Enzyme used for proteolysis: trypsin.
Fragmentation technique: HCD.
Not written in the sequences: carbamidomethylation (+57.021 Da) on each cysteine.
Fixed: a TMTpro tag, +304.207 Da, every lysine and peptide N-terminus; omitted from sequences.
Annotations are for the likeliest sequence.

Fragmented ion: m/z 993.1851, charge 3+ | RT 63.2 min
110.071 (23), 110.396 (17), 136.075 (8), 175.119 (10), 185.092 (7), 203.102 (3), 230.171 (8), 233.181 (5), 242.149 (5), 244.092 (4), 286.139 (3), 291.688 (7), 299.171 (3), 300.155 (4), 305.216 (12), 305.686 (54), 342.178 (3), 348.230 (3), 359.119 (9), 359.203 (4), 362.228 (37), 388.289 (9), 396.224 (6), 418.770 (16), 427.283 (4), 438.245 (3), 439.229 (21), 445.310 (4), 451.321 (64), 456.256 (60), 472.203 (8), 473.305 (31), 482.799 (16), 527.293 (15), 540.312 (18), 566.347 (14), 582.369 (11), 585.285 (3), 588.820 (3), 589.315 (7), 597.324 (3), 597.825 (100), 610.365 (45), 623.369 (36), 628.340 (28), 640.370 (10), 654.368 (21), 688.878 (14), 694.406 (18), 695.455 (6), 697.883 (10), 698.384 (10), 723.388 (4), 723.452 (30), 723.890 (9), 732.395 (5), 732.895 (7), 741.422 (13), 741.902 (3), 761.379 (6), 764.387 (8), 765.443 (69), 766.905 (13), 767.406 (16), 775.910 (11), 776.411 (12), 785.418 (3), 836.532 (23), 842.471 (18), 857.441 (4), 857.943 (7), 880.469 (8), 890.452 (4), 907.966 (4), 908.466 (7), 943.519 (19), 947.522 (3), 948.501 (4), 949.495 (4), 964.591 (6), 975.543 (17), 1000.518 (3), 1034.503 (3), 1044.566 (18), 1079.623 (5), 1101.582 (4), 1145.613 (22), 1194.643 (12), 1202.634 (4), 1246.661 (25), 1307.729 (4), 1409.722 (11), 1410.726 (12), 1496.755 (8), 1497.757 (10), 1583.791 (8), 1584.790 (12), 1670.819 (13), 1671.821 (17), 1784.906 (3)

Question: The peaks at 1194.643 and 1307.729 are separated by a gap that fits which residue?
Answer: The spacing comes out at 113.086. That corresponds to leucine or isoleucine (L/I), residue mass 113.084.

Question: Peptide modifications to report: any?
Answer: No reportable modification.

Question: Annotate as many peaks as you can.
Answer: 175.119 y1 +R, 359.203 y3 +PS, 456.256 y4 +P, 527.293 y5 +A, 628.340 y6 +T, 741.422 y7 +I, 842.471 y8 +T, 943.519 y9 +T, 1044.566 y10 +T, 1145.613 y11 +T, 1246.661 y12 +T, 1409.722 y13 +Y, 1496.755 y14 +S, 1583.791 y15 +S, 1670.819 y16 +S, 473.305 b2 +PA, 610.365 b3 +H, 305.686 b3++, 723.452 b4 +L, 362.228 b4++, 836.532 b5 +L, 418.770 b5++, 964.591 b6 +Q, 482.799 b6++, 1079.623 b7 +D, 540.312 b7++, 1194.643 b8 +D, 597.825 b8++, 1307.729 b9 +I, 654.368 b9++, 697.883 b10++ +S, 342.178 y3-NH3, 438.245 y4-H2O, 439.229 y4-NH3, 588.820 b8-H2O++, 589.315 b8-NH3++, 688.878 b10-H2O++, 732.395 b11-H2O++, 775.910 b12-H2O++, 776.411 b12-NH3++, 857.441 b13-H2O++, 857.943 b13-NH3++, 907.966 b14-H2O++, 908.466 b14-NH3++, 445.310 a2, 582.369 a3, 695.455 a4, 185.092 int PS, 203.102 int TT, 242.149 int LQ, 244.092 int QD, 359.119 int QDD, 472.203 int LQDD, 110.071 imm H, 136.075 imm Y, 305.216 whole tag, 698.384 b10++ M+1, 732.895 b11-H2O++ M+1, 1410.726 y13 M+1, 1497.757 y14 M+1, 1584.790 y15 M+1, 1671.821 y16 M+1

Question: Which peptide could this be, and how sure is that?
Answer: PAHLLQDDISSSYTTTTTITAPPSR (0.99)

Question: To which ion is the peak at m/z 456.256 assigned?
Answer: m/z 456.256 = y4; the last 4 residues (PPSR), charge 1+.

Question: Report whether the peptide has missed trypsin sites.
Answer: None were missed.